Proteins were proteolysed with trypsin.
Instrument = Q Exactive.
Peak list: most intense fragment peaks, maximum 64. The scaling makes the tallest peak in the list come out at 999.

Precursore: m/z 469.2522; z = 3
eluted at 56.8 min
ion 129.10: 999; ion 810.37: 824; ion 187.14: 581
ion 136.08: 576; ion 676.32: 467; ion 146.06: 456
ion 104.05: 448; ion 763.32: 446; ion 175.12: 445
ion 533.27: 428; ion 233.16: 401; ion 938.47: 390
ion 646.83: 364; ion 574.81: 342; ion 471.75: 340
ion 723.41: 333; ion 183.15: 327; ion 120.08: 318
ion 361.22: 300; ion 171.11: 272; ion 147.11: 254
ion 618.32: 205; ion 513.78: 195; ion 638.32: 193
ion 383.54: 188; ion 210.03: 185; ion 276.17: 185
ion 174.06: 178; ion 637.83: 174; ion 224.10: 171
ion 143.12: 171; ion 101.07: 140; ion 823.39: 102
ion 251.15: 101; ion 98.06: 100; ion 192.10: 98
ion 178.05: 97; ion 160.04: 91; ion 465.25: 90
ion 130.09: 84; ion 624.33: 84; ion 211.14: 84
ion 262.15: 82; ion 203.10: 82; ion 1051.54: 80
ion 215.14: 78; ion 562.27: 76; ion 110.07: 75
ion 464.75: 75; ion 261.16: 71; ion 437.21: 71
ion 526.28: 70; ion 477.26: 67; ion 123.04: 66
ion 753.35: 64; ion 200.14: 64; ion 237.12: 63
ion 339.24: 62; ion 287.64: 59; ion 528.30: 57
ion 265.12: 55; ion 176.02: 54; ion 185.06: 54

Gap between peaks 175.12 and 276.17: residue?
Observed 101.05, residue mass 101.05, matched to threonine (T).

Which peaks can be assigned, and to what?
* 175.12 = y1 +R
* 276.17 = y2 +T
* 533.27 = y4 +QE
* 753.35 = y6 +YG
* 810.37 = y7 +G
* 938.47 = y8 +K
* 526.28 = y9++ +I
* 574.81 = y10++ +P
* 383.54 = y10+++
* 618.32 = y11++ +S
* 646.83 = y12++ +G
* 171.11 = b2 +IG
* 637.83 = y12-H2O++
* 638.32 = y12-NH3++
* 143.12 = a2
* 339.24 = internal PIK
* 101.07 = imm. Q
* 136.08 = imm. Y

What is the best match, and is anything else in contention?
IGSPIKGYGQETR
ID confidence: near certain